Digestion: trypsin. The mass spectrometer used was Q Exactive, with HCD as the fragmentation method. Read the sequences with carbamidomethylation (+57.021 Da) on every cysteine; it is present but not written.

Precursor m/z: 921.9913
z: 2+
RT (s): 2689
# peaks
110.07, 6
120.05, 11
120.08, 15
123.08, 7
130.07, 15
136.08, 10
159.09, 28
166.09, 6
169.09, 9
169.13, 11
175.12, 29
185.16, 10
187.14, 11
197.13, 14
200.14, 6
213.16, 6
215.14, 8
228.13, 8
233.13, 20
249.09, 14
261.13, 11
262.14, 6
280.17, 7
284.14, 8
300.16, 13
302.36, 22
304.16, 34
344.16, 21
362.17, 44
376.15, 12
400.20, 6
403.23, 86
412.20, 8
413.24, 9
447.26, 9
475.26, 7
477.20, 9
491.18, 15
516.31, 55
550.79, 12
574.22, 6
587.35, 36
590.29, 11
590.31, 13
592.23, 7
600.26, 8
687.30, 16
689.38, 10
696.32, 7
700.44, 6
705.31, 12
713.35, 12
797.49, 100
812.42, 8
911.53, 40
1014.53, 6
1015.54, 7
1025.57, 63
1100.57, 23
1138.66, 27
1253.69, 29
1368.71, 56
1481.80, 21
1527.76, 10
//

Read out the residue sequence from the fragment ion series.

The precursor is at m/z 921.9913, its charge is 2+, and its neutral mass is 1841.968 Da.

y ions: C-terminus first, starting mass water plus a proton (19.018):
y1 175.12: +156.10 = R
y2 304.16: +129.04 = E
y3 403.23: +99.07 = V
y4 516.31: +113.08 = L/I
y5 587.35: +71.04 = A
y6 700.44: +113.09 = L/I
y7 797.49: +97.05 = P
y8 911.53: +114.04 = N
y9 1025.57: +114.04 = N
y10 1138.66: +113.09 = L/I
y11 1253.69: +115.03 = D
y12 1368.71: +115.02 = D
y13 1481.80: +113.09 = L/I
Interval from the last y ion to the full peptide (MH+): 361.18 = an open gap

Reading the b ions from the N-terminus, with a proton (1.007) as the start:
b2 215.14: +214.13 = maybe L/I + T; order not shown
b3 362.17: +147.03 = M(+15.99)
b4 475.26: +113.09 = L/I
b5 590.29: +115.03 = D
b6 705.31: +115.02 = D

Partial sequence: <gap 214.13>M(ox)LDDLNNPLALVER. Leu and Ile weigh the same, so both are written L.

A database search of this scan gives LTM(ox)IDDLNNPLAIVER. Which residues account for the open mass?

214.13: LT, 214.132 by calculation
Its calculated mass is 1841.956 Da, and the precursor gives 1841.968.

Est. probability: 0.99
Ion assignments: 175.12 is y1, 185.16 is int(IV-CO), 187.14 is a2, 197.13 is b2-H2O, 200.14 is int(LN-CO), 213.16 is int(IV), 215.14 is b2, 228.13 is int(LN), 233.13 is int(M(ox)I-CO), 249.09 is int(TM(ox)), 261.13 is int(M(ox)I), 304.16 is y2, 344.16 is b3-H2O, 362.17 is b3, 376.15 is int(M(ox)ID), 403.23 is y3, 413.24 is int(AIVE), 447.26 is y8-H2O^2, 475.26 is b4, 477.20 is int(TM(ox)ID), 491.18 is int(M(ox)IDD), 516.31 is y4, 587.35 is y5, 590.29 is b5, 687.30 is b6-H2O, 700.44 is y6, 705.31 is b6, 797.49 is y7, 911.53 is y8, 1025.57 is y9, 1138.66 is y10, 1253.69 is y11, 1368.71 is y12, 1481.80 is y13